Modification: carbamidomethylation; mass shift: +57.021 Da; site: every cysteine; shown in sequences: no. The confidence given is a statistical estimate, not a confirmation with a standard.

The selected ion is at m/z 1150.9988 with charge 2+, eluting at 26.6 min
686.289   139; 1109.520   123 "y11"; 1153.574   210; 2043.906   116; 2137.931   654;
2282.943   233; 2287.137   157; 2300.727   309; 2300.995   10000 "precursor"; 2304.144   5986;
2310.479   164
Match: SDGTSTAGNSSQVSDGASAALMMR
ID confidence: low

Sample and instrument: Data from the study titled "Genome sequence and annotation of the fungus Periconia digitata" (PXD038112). The sample material stems from Periconia digitata. Conditions of this sample: strain: Y3 (CNCM I-4278); material: mycelium. Cleavage enzyme: trypsin. Tandem mass spectra were obtained on timsTOF Pro.